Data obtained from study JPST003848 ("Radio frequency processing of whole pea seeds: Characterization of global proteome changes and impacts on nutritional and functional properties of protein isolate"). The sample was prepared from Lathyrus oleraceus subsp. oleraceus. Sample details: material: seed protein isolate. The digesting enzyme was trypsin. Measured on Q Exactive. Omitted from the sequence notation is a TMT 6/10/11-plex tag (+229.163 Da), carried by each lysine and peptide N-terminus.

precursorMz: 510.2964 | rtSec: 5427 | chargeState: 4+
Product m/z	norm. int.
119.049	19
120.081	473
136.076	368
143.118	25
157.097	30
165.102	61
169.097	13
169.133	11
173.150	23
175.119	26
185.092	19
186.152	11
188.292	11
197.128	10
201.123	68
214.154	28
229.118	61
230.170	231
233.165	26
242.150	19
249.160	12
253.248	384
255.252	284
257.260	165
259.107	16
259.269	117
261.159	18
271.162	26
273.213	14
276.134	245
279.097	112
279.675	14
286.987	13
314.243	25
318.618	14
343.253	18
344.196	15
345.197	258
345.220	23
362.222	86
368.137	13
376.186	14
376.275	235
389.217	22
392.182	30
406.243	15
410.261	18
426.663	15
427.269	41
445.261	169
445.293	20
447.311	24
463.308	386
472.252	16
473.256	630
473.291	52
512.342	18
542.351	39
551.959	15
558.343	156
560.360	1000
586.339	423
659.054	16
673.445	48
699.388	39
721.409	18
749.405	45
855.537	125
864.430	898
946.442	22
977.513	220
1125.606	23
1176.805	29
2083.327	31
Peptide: DQIYDIFQLLPSK - confident
Mods: only the fixed ones | Precursor mass error: +0.6 ppm | Explained intensity: 76% | Backbone bonds with an ion: 10 of 12 | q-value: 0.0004 | Protein's organism: Pisum sativum | Precursor neutral mass: 2037.156 Da | Stretches of unproven order: F7-L9
Ions assigned: F immonium 120.081, Y immonium 136.076, int(PS-CO) 157.097, int(PS) 185.092, int(DI-CO) 201.123, int(QI-CO) 214.154, int(DI) 229.118, whole tag 230.170, int(IF-CO) 233.165, int(QI) 242.150, int(IF) 261.159, int(FQ) 276.134, int(YD) 279.097, b_1 345.197, int(DIF) 376.186, y_1 376.275, int(IFQ) 389.217, int(IYD) 392.182, a_2 445.261, y_2-H2O 445.293, y_2 463.308, b_2 473.256, y_3-H2O 542.351, a_3 558.343, y_3 560.360, b_3 586.339, y_4 673.445, a_4 721.409, b_4 749.405, b_5 864.430, b_6 977.513